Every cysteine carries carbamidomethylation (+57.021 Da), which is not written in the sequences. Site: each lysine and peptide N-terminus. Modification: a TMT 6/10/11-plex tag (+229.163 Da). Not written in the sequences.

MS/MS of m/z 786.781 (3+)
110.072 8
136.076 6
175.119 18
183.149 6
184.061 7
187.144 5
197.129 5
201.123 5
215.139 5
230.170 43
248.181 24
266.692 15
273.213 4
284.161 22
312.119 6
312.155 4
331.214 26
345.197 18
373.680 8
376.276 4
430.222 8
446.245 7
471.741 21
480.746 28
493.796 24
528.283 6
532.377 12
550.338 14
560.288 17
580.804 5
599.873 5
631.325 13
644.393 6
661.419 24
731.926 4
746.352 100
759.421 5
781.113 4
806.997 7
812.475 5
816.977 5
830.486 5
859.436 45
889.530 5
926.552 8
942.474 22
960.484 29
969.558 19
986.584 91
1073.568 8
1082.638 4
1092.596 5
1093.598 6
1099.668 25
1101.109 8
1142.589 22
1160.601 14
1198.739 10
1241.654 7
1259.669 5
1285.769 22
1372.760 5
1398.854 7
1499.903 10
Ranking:
  DTNADITLSVLPIDEKR, probability 99%
Modified residues: only the fixed ones
Chemical formula: C97[13C]8H178N24[15N]2O34
Bonds covered: 15 of 16
Source protein: Glucose-1-phosphate adenylyltransferase (glgC, Q31QN4)
Protein positions: 142-158
Protein's organism: Synechococcus elongatus
Precursor neutral mass: 2357.321 Da
Stretches of unproven order: I13-D14
Assigned peaks: {"175.119": "y1", "187.144": "int. IT-CO", "197.129": "int. IT-H2O", "201.123": "int. LS", "215.139": "int. IT", "230.170": "cleaved tag", "266.692": "y2++", "331.214": "y3++", "345.197": "b1", "446.245": "b2", "493.796": "y6++", "532.377": "y2", "550.338": "y7++", "560.288": "b3", "599.873": "y8++", "631.325": "b4", "644.393": "y3-NH3", "661.419": "y3", "746.352": "b5", "759.421": "y4-NH3", "781.113": "parent-NH3+++", "806.997": "y12++", "812.475": "int. PIDEK", "859.436": "b6", "889.530": "y5", "942.474": "b7-H2O", "960.484": "b7", "969.558": "y6-NH3", "986.584": "y6", "1073.568": "b8", "1082.638": "y7-NH3", "1099.668": "y7", "1142.589": "b9-H2O", "1160.601": "b9", "1198.739": "y8", "1241.654": "b10-H2O", "1259.669": "b10", "1285.769": "y9", "1372.760": "b11", "1398.854": "y10", "1499.903": "y11"}

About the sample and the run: Derived from Synechococcus elongatus PCC 7942 = FACHB-805. Acetone precipitation, TFE-assisted reduction/alkylation, trypsin/LysC digestion, C18 StageTip cleanup, TMT labelling and pooling; nanoLC C18 125-min gradient on Q Exactive HF-X, top-15 HCD DDA. Recorded for this sample: strain: PCC 7942; method: TMT labelling, nanoLC-MS/MS Q Exactive HF-X, HCD DDA; mixed conditions: uninduced, 2 h induced, 4 h induced degron system (3 replicates each). The protein sample was treated with trypsin for digestion.